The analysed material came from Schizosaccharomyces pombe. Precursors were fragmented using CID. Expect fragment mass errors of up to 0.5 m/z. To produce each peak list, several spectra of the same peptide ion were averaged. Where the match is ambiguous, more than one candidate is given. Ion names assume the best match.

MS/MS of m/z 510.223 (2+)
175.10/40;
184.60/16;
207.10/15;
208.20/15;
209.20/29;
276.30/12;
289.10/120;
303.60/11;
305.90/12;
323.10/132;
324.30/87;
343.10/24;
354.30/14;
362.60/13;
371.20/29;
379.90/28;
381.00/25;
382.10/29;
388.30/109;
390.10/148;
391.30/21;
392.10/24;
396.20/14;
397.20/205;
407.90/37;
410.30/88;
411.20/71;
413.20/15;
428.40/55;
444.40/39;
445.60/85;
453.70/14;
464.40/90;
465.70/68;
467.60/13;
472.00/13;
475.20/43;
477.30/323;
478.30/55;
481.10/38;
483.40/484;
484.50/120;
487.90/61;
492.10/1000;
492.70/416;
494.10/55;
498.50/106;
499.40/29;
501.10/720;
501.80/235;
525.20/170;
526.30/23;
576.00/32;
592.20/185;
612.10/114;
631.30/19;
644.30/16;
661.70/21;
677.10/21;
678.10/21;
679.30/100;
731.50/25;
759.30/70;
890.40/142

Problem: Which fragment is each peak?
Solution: y1+ 175.10; y2+ 289.10; y3+ 390.10; y4+ 477.30; y5+ 592.20; y6+ 679.30; y7++ 397.20; y8+ 890.40; y8++ 445.60; y7-H2O++ 388.30; b2-H2O+ 209.20; b3-H2O+ 323.10; b5-H2O+ 525.20; b6-H2O+ 612.10; precursor-H2O++ 501.10; y3+ M+1 391.30; y4+ M+1 478.30

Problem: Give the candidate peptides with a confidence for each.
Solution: EPNSDSTNR [firm, 99%]

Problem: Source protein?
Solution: Splicing factor U2AF 23 kDa subunit (SPAP8A3.06, Q09176), residues 198 to 206.

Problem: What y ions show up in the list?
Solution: y1, y2, y3, y4, y5, y6, y7 and y8.

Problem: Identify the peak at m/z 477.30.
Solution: Peak m/z 477.30 -> y4+: the last 4 residues (STNR), charge 1+.